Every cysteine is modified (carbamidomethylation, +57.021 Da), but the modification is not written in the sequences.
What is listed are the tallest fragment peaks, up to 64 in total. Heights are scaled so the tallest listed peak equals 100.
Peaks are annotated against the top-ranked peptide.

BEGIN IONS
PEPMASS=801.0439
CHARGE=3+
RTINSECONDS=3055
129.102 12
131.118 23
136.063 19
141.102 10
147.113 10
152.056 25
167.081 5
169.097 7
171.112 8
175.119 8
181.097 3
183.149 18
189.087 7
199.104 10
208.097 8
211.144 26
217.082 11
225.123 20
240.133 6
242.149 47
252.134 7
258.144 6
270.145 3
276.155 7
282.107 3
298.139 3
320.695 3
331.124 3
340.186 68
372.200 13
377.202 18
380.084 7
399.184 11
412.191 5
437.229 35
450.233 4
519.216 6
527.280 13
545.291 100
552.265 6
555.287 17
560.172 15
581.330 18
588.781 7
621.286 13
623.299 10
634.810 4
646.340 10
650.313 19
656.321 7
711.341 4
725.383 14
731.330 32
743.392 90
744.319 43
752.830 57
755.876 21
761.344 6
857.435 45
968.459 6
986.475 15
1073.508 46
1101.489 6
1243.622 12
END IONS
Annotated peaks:
ion	m/z
y1-H2O	129.102
internal PA-CO	141.102
y1	147.113
internal PA	169.097
internal GL	171.112
internal PL-CO	183.149
internal SE-CO	189.087
internal PL	211.144
internal SE	217.082
b2-NH3	225.123
b2	242.149
internal TPA-H2O	252.134
y2-H2O	258.144
internal TPA	270.145
y2	276.155
internal SEN	331.124
internal PLE	340.186
y7++	372.200
y3	377.202
internal PDS[Phospho]	380.084
internal PATE	399.184
y5-H2O	527.280
y5	545.291
internal PLEPD	552.265
b5	581.330
y6	646.340
y7-H2O	725.383
y7	743.392
y15-H3PO4++	755.876
y8	857.435
y9-H2O	968.459
y9	986.475
y10	1073.508
y12	1243.622
Match: IQPLEPDS[Phospho]PTGLSENPTPATEK [low] or IQPLEPDSPT[Phospho]GLSENPTPATEK [low]
The site of the modification is ambiguous.
Protein: Zinc finger and BTB domain-containing protein 21 (ZBTB21, Q9ULJ3); Protein's organism: Homo sapiens

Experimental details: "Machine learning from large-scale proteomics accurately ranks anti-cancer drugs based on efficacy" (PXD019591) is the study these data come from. Sample origin: Homo sapiens. Conditions of this sample: material: cancer cell line. Peptides were produced with trypsin as the protease. Run on Q Exactive Plus.